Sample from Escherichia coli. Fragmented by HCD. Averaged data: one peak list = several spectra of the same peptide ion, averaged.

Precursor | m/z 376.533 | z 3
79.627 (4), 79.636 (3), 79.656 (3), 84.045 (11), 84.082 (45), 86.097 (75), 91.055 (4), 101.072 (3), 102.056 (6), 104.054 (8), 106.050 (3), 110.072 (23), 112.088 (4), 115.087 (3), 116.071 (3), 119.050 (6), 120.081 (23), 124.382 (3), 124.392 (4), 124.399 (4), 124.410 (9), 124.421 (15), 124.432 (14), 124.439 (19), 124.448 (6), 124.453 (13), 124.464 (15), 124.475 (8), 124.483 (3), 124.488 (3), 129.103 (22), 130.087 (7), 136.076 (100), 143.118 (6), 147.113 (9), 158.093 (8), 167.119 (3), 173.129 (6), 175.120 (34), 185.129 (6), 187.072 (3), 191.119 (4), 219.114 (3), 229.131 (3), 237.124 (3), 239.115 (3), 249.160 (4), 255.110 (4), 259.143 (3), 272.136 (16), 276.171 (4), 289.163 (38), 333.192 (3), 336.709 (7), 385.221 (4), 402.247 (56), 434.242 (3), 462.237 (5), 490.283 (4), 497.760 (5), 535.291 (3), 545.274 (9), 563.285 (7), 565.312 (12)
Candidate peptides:
* KFGETYINR - 99%
Modifications: none
Intensity explained: 63%
Bond coverage: 7 of 8
Assigned peaks: y1 (175.120); y2 (289.163); y3 (402.247); y4 (565.312); b2 (276.171); b3 (333.192); b4 (462.237); b5 (563.285); y1-NH3 (158.093); y2-NH3 (272.136); y3-NH3 (385.221); b2-NH3 (259.143); b5-H2O (545.274); a4 (434.242); a5 (535.291); internal-GE (187.072); imm. E-H2O (84.045); imm. K-NH3 (84.082); imm. L/I (86.097); imm. E (102.056); imm. R-NH3 (112.088); imm. F (120.081); imm. Y (136.076)